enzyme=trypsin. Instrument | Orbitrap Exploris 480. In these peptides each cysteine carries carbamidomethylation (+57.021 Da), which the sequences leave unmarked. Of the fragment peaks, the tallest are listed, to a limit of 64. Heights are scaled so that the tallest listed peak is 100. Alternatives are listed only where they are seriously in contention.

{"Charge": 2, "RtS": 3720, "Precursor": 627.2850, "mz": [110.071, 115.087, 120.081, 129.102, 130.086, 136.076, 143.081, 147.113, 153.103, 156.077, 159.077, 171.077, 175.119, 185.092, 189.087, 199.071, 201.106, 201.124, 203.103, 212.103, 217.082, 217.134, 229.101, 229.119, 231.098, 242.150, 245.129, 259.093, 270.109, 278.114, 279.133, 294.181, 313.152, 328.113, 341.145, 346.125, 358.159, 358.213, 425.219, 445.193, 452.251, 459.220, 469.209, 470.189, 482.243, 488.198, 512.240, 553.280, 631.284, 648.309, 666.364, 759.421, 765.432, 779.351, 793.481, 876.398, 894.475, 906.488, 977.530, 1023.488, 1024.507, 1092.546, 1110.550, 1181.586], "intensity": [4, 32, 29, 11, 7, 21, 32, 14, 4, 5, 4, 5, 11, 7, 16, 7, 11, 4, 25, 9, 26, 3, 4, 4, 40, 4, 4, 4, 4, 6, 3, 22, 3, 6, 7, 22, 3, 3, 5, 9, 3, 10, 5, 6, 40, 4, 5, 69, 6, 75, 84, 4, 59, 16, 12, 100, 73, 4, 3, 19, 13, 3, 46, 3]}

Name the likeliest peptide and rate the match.
TEFPMPNFDR (secure)

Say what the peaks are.
imm F 120.081 | y1 175.119 | a2 203.103 | b2 231.098 | y8^2 512.240 | y5-17 631.284 | y5 648.309 | y6 779.351 | y7 876.398
Likely interfering peptide: AASEEVIAGMFK/2 at m/z 626.82, with b2 143.081 | y1 147.113 | y2 294.181 | y3 425.219 | y4 482.243 | b5 488.198 | y5 553.280 | y6 666.364 | y7 765.432 | y8 894.475 | y10 1110.550 | y11 1181.586